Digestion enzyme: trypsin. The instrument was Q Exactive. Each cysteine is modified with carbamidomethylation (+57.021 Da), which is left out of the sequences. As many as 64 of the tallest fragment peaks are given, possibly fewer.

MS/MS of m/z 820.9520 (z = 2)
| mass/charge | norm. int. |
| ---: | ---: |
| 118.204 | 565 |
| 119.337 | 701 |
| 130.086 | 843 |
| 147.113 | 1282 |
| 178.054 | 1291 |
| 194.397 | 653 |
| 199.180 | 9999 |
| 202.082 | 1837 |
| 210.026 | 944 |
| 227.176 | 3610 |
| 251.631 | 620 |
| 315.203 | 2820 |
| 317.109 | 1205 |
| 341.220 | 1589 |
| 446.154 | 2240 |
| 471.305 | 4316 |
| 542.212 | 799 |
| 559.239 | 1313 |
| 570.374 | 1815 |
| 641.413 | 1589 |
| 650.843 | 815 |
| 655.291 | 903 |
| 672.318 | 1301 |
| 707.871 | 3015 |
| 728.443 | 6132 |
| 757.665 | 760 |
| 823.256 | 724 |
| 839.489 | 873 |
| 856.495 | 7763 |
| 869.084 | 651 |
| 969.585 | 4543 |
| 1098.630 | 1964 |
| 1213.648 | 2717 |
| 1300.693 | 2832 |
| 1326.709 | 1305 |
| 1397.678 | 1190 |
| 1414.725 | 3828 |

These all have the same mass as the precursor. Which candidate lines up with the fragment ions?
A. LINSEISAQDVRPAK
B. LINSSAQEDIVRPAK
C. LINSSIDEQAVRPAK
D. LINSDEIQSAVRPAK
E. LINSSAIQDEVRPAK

Answer: D

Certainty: 0.99
Fragment assignments: 130.09 (y1-NH3) | 147.11 (y1) | 199.18 (a2) | 202.08 (int(NS)) | 227.18 (b2) | 315.20 (y3) | 317.11 (int(NSD)) | 341.22 (b3) | 446.15 (int(NSDE)) | 471.31 (y4) | 570.37 (y5) | 641.41 (y6) | 650.84 (y12++) | 655.29 (b6-NH3) | 672.32 (b6) | 707.87 (y13++) | 728.44 (y7) | 839.49 (y8-NH3) | 856.50 (y8) | 969.59 (y9) | 1098.63 (y10) | 1213.65 (y11) | 1300.69 (y12) | 1326.71 (b12) | 1414.73 (y13)